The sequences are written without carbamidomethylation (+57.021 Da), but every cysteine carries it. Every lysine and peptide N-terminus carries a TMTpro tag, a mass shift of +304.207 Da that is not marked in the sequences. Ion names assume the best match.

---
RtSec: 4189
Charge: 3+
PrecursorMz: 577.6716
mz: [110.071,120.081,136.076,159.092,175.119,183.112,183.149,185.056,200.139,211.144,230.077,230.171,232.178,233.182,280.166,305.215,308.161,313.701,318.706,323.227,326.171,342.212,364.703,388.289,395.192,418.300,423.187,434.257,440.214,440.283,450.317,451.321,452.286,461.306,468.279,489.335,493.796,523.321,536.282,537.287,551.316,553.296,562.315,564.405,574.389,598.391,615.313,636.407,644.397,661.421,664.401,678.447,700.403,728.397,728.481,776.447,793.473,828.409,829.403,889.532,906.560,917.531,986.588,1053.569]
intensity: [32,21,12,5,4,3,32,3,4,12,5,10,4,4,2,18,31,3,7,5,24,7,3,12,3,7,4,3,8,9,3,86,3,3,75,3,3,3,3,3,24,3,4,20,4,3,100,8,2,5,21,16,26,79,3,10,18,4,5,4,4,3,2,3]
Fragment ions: y1 +K at 451.321 | y2 +L at 564.405 | y3 +N at 678.447 | y4 +D at 793.473 | y5 +L at 906.560 | b1 +Y at 468.279 | b2 +M(ox) at 615.313 | b3 +L at 728.397 | b6 +PLD at 1053.569 | y3-NH3 at 661.421 | y4-NH3 at 776.447 | y5-NH3 at 889.532 | y6-NH3 at 986.588 | y6-NH3++ at 493.796 | b2-CH4SO at 551.316 | b3-CH4SO at 664.401 | a1 at 440.283 | a3 at 700.403 | LP-CO internal at 183.149 | LP internal at 211.144 | DN internal at 230.077 | PLD internal at 326.171 | PLDN internal at 440.214 | PLDNL internal at 553.296 | immonium Y at 136.076 | intact tag at 305.215
What it could be:
1. YM(ox)LPLDNLK [99%]
Mass error: -0.2 ppm; Residues the ladder does not order: none

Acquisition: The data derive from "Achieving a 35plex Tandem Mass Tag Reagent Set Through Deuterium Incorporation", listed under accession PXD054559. Sample species: Homo sapiens. The sample: material: cells. Protein cleavage by trypsin. MS2 fragmentation method: HCD.